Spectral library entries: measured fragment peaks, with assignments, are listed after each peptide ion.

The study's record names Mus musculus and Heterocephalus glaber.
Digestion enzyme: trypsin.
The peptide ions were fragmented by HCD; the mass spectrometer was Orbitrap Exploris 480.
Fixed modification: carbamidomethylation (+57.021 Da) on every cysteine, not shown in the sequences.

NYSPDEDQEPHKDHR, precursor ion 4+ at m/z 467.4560
[129.066,23];[129.103,29];
[136.076,28] imm Y;[175.119,30] y1;
[205.093,9];[212.104,12];
[227.944,86];[240.099,23];
[244.095,14] internal-DQ;[246.157,29];
[250.118,30] a2;[261.088,22] b2-17;
[278.116,19] b2;[312.177,100] y2;
[346.678,11] y5^2;[359.245,19];
[395.211,49] y6^2;[427.199,13] y3;
[459.237,11];[474.269,21];
[501.563,16] y12^3;[501.898,19] y12^3 isotope;
[515.251,25] y8-17^2;[544.185,10];
[581.272,13] y9^2;[588.301,14];
[659.339,26];[675.346,35];
[703.310,30] y11^2;[789.414,30] y6;
[806.408,31];[969.909,15]
Reliability: very high, 99%

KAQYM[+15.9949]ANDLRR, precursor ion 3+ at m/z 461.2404
[112.088,5] imm R-17;[124.354,4];
[129.102,35];[150.113,4];
[155.600,4] b3-18^2;[175.119,17] y1;
[200.103,10];[217.858,4];
[221.104,5];[222.655,31] y3^2;
[227.924,11];[227.956,32];
[249.100,7];[263.936,3];
[267.109,9];[272.171,6];
[372.711,6] y6^2;[397.220,4];
[414.230,12] y7-64^2;[434.231,22];
[439.906,26] precursor-64^3;[444.303,7] y3;
[446.234,5] y7^2;[455.561,11] precursor-17^3;
[455.903,4];[463.265,6];
[474.240,6] b4-17;[495.761,24] y8-64^2;
[505.203,4];[527.762,6] y8^2;
[542.767,4];[550.775,5];
[551.279,20];[559.789,41] y9-64^2;
[583.269,5] y9-17^2;[585.316,4];
[591.789,12] y9^2;[595.308,100] y10-64^2;
[600.308,5];[627.309,37] y10^2;
[655.320,19];[656.352,17] y5-17;
[727.382,5] y6-17;[740.206,5];
[793.372,5];[810.425,4];
[973.495,5]
Reliability: very high, 99%